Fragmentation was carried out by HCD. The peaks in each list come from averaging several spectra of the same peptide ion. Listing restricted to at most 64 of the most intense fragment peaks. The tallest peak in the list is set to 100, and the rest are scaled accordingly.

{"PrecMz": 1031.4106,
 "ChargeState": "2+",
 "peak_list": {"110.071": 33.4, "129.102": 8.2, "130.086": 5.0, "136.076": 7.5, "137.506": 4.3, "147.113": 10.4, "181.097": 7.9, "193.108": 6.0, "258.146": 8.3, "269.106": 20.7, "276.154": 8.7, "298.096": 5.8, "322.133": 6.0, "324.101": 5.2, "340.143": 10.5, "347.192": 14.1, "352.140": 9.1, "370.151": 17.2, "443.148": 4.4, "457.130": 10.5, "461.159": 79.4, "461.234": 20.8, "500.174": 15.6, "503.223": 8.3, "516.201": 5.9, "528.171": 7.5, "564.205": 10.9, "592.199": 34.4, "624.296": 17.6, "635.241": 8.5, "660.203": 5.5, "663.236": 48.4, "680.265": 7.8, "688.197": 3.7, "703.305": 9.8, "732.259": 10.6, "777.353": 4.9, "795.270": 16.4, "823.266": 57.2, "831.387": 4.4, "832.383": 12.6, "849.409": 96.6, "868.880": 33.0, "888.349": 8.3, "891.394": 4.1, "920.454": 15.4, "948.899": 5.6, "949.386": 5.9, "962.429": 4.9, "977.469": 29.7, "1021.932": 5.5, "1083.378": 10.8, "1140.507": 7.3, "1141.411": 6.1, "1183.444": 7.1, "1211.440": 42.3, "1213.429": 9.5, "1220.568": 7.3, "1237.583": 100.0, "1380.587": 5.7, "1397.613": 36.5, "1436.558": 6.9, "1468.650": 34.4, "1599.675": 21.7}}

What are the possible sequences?
YC(cm)HMAC(cm)PYGAPQYNAEK [secure]

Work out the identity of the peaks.
immonium H 110.071; y1-H2O 129.102; y1-NH3 130.086; immonium Y 136.076; y1 147.113; y2-H2O 258.146; y2 276.154; int HMA 340.143; y3 347.192; y4 461.234; int PQYN 503.223; y5 624.296; int PQYNAE 703.305; y7-NH3 832.383; y7 849.409; y8 920.454; y9 977.469; y11-NH3 1220.568; y11 1237.583; y12-H2O 1380.587

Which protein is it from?
Probable anaerobic dimethyl sulfoxide reductase chain YnfG (ynfG, P0AAJ1), residues 104 to 120.

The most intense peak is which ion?
Peak at m/z 1237.583, assigned y11: the last 11 residues (PYGAPQYNAEK), charge 1+.